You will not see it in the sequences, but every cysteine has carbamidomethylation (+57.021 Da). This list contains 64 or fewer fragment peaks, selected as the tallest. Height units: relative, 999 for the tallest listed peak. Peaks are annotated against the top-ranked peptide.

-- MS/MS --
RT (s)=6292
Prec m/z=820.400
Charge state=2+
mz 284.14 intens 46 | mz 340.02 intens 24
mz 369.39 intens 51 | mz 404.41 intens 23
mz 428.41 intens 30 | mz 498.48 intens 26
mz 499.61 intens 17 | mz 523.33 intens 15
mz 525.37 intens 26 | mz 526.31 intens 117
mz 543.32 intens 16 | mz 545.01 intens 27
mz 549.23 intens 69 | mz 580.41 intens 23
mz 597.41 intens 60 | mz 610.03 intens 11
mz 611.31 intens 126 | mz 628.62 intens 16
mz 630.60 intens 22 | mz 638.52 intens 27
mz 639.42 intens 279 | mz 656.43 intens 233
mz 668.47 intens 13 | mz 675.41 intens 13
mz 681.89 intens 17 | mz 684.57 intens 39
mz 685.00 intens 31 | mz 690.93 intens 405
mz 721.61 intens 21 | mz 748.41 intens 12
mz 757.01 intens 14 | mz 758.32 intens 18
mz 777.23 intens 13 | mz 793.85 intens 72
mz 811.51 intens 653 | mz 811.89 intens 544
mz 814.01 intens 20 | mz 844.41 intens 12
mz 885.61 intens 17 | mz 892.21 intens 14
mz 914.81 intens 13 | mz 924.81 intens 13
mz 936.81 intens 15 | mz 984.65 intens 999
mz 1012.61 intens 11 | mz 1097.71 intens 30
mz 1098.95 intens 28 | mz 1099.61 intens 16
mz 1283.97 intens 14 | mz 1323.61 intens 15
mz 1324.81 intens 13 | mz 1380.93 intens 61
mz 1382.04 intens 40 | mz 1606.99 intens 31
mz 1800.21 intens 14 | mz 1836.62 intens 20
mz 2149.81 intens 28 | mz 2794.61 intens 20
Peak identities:
m/z 630.60: y6
m/z 984.65: y9 +PEQ
m/z 1097.71: y10 +I
m/z 549.23: y10^2
m/z 1380.93: y12 +PW
m/z 690.93: y12^2
m/z 543.32: b4
m/z 656.43: b5 +I
m/z 428.41: y4-NH3
m/z 525.37: b4-H2O
m/z 526.31: b4-NH3
m/z 638.52: b5-H2O
m/z 639.42: b5-NH3
m/z 811.51: precursor-H2O^2
m/z 1382.04: y12 13C
Peptide call: QMPWIPEQGQQGIK
Confidence: high
Modifications: none; Elemental formula: C73H114N20O21S; Matched intensity: 65%; Bonds covered: 4 of 13

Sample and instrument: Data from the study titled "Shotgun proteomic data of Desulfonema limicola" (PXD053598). The sample was prepared from Desulfonema limicola str. Jadebusen. The proteins were cleaved with trypsin. The experiment used Bruker Daltonics amaZon series as its mass spectrometer. Fragment tolerance: 0.5 m/z.